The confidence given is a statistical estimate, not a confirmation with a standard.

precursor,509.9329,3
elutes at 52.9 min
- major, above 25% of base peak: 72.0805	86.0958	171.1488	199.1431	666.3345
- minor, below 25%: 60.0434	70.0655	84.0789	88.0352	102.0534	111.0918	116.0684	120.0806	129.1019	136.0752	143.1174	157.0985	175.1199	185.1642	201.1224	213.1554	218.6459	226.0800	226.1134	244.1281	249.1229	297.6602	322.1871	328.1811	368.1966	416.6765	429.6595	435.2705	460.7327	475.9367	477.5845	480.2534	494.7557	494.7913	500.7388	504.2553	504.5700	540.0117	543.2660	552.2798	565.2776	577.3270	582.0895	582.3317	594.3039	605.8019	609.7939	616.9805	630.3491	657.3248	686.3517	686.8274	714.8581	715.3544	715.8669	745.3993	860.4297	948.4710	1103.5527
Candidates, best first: no peptide assigned
Observed mass: 1526.777 Da

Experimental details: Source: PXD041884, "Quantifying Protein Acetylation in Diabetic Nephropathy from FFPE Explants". The sample comes from Homo sapiens. Protease used: trypsin. Fragmentation: CID; instrument: 6550 iFunnel Q-TOF LC/MS.